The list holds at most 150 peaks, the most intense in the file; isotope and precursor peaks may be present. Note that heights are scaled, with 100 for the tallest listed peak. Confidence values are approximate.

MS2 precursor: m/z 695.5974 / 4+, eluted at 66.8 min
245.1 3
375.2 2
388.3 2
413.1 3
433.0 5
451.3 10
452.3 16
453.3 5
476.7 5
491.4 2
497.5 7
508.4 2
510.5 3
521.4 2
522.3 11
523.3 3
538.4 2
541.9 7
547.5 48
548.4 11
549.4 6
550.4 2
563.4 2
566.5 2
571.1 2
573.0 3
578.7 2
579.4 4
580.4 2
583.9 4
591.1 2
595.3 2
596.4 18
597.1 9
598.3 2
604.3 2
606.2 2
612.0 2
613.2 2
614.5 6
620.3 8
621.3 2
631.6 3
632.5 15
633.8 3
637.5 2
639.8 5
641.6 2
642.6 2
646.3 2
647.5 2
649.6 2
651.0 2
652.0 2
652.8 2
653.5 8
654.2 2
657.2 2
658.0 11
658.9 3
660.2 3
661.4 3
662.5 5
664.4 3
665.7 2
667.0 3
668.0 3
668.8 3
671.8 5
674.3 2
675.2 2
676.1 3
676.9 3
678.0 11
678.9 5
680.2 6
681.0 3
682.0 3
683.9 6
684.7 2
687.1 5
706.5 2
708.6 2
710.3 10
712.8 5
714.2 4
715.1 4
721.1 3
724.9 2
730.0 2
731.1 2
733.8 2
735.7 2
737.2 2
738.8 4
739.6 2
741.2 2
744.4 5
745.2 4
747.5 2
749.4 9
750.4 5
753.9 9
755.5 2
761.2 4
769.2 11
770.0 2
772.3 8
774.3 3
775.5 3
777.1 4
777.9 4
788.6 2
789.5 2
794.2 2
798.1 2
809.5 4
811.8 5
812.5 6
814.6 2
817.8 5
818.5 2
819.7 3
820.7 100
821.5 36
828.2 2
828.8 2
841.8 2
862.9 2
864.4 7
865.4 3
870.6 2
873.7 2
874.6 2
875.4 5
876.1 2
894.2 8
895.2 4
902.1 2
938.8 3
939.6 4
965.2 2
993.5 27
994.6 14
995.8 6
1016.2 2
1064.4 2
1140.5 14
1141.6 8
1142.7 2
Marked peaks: y1 +K(tmtpro) (451.3); y2 +A (522.3); y3 +M (653.5); y9^2 (658.0); y11^2 +DL (772.3); y12^2 +P (820.7); y12^3 (547.5); y13^2 +F (894.2); y13^3 (596.4); y15^3 +DE (678.0); b1 +(tmtpro)-F (452.3); b3 +PA (620.3); b4 +E (749.4); b5 +D (864.4); b6 +E (993.5); b7 +F (1140.5); y2+i (523.3); b3+i (621.3); b4+i (750.4); b5+i (865.4); b6+i (994.6); b7+i (1141.6)
Peptide call: (tmtpro)-FPAEDEFPDLSAHNN(deam)HMAK(tmtpro) (confidence 60%) or (tmtpro)-FPAEDEFPDLSAHN(deam)NHMAK(tmtpro) (confidence 35%)
The doubt is over which residue is modified.
Source protein: Creatine kinase B-type (CKB, P12277)
Protein's organism: Homo sapiens
Measured neutral mass: 2778.360 Da

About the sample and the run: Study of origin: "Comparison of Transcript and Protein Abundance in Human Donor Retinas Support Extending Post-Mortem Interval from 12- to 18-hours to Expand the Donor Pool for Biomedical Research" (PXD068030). Material from Homo sapiens was analysed. Recorded for this sample: material: retina (macular punch inferior to fovea); mixed in multiplex: post-mortem interval 12 h and 18 h, 7 donors; fraction: high pH fraction 24% acetonitrile. Digestion was done with trypsin. Acquisition: CID on Orbitrap Eclipse. Fragment masses are of low resolution, good to about 0.5 m/z.